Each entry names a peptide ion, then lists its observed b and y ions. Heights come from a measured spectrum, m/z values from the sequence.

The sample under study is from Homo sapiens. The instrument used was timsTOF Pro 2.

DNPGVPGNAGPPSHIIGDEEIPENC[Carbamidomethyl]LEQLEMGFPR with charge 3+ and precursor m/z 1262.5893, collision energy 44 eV
  [384.1514,90] "b(4)"
  [476.2616,34] "y(4)"
  [483.2198,50] "b(5)"
  [736.3447,45] "y(6)"
  [762.3837,37] "b(16)++"
  [822.3741,36] "b(9)"
  [860.3951,100] "y(14)++"
  [977.4505,48] "b(20)++"
  [977.4873,29] "y(8)"
  [1033.9926,12] "b(21)++"
  [1045.9797,4] "y(17)++"
  [1132.0039,39] "y(19)++"
  [1652.2740,34] "y(30)++"

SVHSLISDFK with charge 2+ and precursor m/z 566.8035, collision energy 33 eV
  [294.1812,62] "y(2)"
  [324.1666,100] "b(3)"
  [409.2082,50] "y(3)"
  [411.1987,37] "b(4)"
  [496.2402,65] "y(4)"
  [524.2827,42] "b(5)"
  [609.3243,70] "y(5)"
  [637.3668,54] "b(6)"
  [722.4083,35] "y(6)"
  [809.4404,62] "y(7)"
  [839.4258,52] "b(8)"
  [946.4993,58] "y(8)"

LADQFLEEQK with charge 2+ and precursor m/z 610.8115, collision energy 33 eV
  [300.1554,49] "b(3)"
  [533.2566,76] "y(4)"
  [575.2824,86] "b(5)"
  [646.3406,75] "y(5)"
  [793.4091,75] "y(6)"
  [817.4091,53] "b(7)"
  [921.4677,32] "y(7)"
  [1036.4945,100] "y(8)"
  [1107.5317,72] "y(9)"

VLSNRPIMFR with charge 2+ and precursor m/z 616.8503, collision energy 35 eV
  [322.1874,14] "y(2)"
  [414.2347,8] "b(4)"
  [453.2278,19] "y(3)"
  [566.3119,17] "y(4)"
  [570.3358,24] "b(5)"
  [663.3647,100] "y(5)"
  [667.3886,9] "b(6)"
  [780.4727,15] "b(7)"
  [819.4658,9] "y(6)"
  [911.5131,31] "b(8)"
  [933.5087,13] "y(7)"
  [1020.5408,19] "y(8)"
  [1058.5815,25] "b(9)"

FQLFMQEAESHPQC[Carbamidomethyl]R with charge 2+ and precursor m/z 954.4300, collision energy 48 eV
  [389.2183,100] "b(3)"
  [463.2082,85] "y(3)"
  [536.2867,51] "b(4)"
  [560.2609,88] "y(4)"
  [667.3272,89] "b(5)"
  [913.3945,66] "y(7)"
  [1113.4742,49] "y(9)"
  [1241.5327,48] "y(10)"

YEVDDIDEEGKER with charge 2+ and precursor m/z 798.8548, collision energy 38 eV
  [293.1132,34] "b(2)"
  [304.1616,75] "y(2)"
  [392.1816,41] "b(3)"
  [432.2565,42] "y(3)"
  [489.2780,63] "y(4)"
  [507.2086,95] "b(4)"
  [618.3206,57] "y(5)"
  [622.2355,50] "b(5)"
  [735.3196,30] "b(6)"
  [747.3632,100] "y(6)"
  [850.3465,44] "b(7)"
  [862.3901,89] "y(7)"
  [975.4742,80] "y(8)"
  [979.3891,93] "b(8)"
  [1090.5011,19] "y(9)"
  [1165.4531,99] "b(10)"
  [1205.5281,59] "y(10)"
  [1304.5964,55] "y(11)"
  [1433.6390,30] "y(12)"

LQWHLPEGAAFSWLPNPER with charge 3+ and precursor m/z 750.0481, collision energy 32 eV
  [242.1499,27] "b(2)"
  [363.2007,47] "y(6)++"
  [401.2143,28] "y(3)"
  [456.2403,18] "y(7)++"
  [515.2573,23] "y(4)"
  [516.7667,37] "b(9)++"
  [552.2853,29] "b(10)++"
  [565.2881,30] "b(4)"
  [612.3100,100] "y(5)"
  [625.8195,55] "b(11)++"
  [669.3355,28] "b(12)++"
  [678.3722,14] "b(5)"
  [725.3940,34] "y(6)"
  [775.4250,25] "b(6)"
  [818.9172,39] "b(14)++"
  [904.4676,14] "b(7)"
  [911.4734,28] "y(7)"
  [961.4890,26] "b(8)"
  [998.5054,19] "y(8)"
  [1032.5261,30] "b(9)"
  [1037.5127,3] "b(18)++"
  [1068.0265,27] "y(18)++"
  [1103.5632,43] "b(10)"
  [1145.5739,12] "y(9)"
  [1250.6317,22] "b(11)"

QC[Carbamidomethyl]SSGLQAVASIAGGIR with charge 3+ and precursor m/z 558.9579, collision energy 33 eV
  [288.2030,31] "y(2)"
  [473.2831,37] "y(5)"
  [520.1820,29] "b(5)"
  [586.3671,19] "y(6)"
  [633.2661,100] "b(6)"
  [673.3992,56] "y(7)"
  [744.4363,79] "y(8)"
  [761.3246,42] "b(7)"
  [832.3618,12] "b(8)"
  [843.5047,36] "y(9)"
  [914.5418,39] "y(10)"
  [1155.6844,18] "y(12)"

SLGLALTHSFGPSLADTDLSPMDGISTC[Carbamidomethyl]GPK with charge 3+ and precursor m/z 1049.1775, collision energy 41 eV
  [461.2177,90] "y(4)"
  [555.3501,49] "b(6)"
  [562.2654,28] "y(5)"
  [581.7652,70] "y(11)++"
  [625.2812,98] "y(12)++"
  [649.2974,27] "y(6)"
  [656.3978,64] "b(7)"
  [819.4029,84] "y(8)"
  [834.9332,100] "b(17)++"
  [939.4346,32] "y(18)++"
  [992.5048,63] "b(20)++"
  [1027.5571,39] "b(10)"
  [1084.5786,39] "b(11)"
  [1162.5231,31] "y(11)"
  [1181.6313,45] "b(12)"
  [1249.5552,35] "y(12)"
  [1292.6337,31] "b(26)++"
  [1381.7474,48] "b(14)"